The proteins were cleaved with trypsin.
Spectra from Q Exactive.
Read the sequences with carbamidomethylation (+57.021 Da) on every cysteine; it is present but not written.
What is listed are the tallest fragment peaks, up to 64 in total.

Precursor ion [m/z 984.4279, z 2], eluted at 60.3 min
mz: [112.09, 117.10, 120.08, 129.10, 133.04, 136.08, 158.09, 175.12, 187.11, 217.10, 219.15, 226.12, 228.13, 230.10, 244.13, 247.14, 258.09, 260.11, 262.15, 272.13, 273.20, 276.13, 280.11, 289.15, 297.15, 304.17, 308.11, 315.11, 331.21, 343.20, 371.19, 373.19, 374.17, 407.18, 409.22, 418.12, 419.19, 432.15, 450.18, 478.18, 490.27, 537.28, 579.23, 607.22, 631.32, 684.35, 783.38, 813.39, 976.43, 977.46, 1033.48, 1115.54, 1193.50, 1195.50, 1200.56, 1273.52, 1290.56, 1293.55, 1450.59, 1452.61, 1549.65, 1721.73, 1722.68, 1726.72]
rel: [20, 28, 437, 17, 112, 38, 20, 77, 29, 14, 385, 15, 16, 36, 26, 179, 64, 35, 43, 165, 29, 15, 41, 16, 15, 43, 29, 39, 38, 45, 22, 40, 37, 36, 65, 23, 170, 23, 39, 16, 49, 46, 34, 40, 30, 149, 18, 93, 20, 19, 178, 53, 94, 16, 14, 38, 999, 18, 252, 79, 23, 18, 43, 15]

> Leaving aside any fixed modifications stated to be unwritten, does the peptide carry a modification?
None.

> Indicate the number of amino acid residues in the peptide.
The peptide has 16 residues.

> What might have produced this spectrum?
FVGDVCPCGYEFQFSR (confidence 99%)

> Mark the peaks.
{"imm R-NH3": 112.09, "imm F": 120.08, "imm C(cam)": 133.04, "imm Y": 136.08, "y1-NH3": 158.09, "y1": 175.12, "a2": 219.15, "internal CP-CO": 230.10, "b2": 247.14, "internal CP": 258.09, "internal VC": 260.11, "y2": 262.15, "internal VGD": 272.13, "internal FQ": 276.13, "b3": 304.17, "internal PCG": 315.11, "internal VGDV": 371.19, "y3": 409.22, "internal CPC": 418.12, "b4": 419.19, "internal GDVC": 432.15, "internal PCGY": 478.18, "y4": 537.28, "internal PCGYE": 607.22, "y5": 684.35, "y6": 813.39, "y8": 1033.48, "y9": 1193.50, "y10-NH3": 1273.52, "y10": 1290.56, "y11": 1450.59, "y12": 1549.65, "y14": 1721.73}

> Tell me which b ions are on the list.
b2, b3 and b4.